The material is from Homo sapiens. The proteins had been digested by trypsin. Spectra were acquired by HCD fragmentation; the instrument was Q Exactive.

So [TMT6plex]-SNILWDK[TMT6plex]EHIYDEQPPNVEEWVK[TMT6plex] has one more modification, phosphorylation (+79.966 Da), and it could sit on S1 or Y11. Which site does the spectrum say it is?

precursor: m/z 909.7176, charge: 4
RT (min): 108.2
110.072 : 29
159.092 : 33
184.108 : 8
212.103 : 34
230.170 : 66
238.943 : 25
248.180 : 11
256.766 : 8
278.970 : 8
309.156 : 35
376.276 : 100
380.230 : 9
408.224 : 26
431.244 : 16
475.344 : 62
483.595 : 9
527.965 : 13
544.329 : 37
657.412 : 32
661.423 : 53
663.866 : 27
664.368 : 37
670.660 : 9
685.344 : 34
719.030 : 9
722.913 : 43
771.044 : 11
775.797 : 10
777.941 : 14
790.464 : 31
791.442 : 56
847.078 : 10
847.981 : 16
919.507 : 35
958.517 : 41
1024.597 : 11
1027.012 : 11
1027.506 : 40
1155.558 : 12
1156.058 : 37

Y11 is the site: [TMT6plex]-SNILWDK[TMT6plex]EHIY[Phospho]DEQPPNVEEWVK[TMT6plex]. Evidence: b8²⁺ at 722.913, b9²⁺ at 791.442 and b6 at 958.517. Fits Y11. Does not fit S1.

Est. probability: 99%
Peak identities: y1 at 376.276, y2 at 475.344, y3 at 661.423, y4 at 790.464, y5 at 919.507, y9²⁺ at 663.866, b2 at 431.244, b3 at 544.329, b4 at 657.412, b6 at 958.517, b8²⁺ at 722.913, b9²⁺ at 791.442, b9³⁺ at 527.965, b10²⁺ at 847.981, b12²⁺ at 1027.012, b14²⁺ at 1155.558, int PN-CO at 184.108, int PN at 212.103, int PPN at 309.156, int PPNV at 408.224, imm. H at 110.072, imm. W at 159.092, cleaved tag at 230.170, y9²⁺ iso1 at 664.368